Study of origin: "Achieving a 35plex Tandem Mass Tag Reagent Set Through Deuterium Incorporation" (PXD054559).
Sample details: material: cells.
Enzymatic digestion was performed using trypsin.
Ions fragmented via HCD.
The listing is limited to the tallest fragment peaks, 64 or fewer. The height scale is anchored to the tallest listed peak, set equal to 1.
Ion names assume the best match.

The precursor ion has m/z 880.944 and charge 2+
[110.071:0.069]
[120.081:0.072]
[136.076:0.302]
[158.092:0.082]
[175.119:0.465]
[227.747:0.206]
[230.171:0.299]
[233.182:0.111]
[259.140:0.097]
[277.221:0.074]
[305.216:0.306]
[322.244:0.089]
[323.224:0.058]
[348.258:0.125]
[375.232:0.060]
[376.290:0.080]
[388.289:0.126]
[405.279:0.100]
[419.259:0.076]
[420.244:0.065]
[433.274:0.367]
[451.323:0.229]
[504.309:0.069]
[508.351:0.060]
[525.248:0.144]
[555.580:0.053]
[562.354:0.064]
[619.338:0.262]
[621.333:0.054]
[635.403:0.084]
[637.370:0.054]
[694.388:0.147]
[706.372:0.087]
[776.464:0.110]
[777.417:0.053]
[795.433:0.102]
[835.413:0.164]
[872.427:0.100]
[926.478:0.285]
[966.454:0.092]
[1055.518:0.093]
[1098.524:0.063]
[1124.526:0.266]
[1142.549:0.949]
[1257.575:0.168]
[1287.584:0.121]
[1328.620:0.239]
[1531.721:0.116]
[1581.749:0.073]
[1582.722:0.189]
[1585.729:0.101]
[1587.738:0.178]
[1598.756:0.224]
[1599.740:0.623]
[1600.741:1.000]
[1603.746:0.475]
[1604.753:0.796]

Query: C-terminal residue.
R = arginine.

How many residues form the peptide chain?
13 residues.

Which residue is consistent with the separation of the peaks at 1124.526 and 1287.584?
Observed difference: 163.058. Matching residue: tyrosine (Y). Residue mass: 163.063.

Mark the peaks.
ion	m/z
y1	175.119
y3	375.232
y5	637.370
y6	694.388
y7	795.433
y8	926.478
y9	1055.518
y10	1142.549
y11	1257.575
y12	1328.620
b1	433.274
b2	504.309
b3	619.338
b4	706.372
b5	835.413
b6	966.454
b8	1124.526
b9	1287.584
y1-NH3	158.092
y2-NH3	259.140
y7-H2O	777.417
a1	405.279
p-NH3++	872.427
imm(Y)	136.076
tag ion	305.216

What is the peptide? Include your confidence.
  (+304.21)-QADSEMTGYVVTR: 0.99

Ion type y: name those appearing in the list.
y1, y3, y5, y6, y7, y8, y9, y10, y11 and y12.

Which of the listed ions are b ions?
b1, b2, b3, b4, b5, b6, b8 and b9.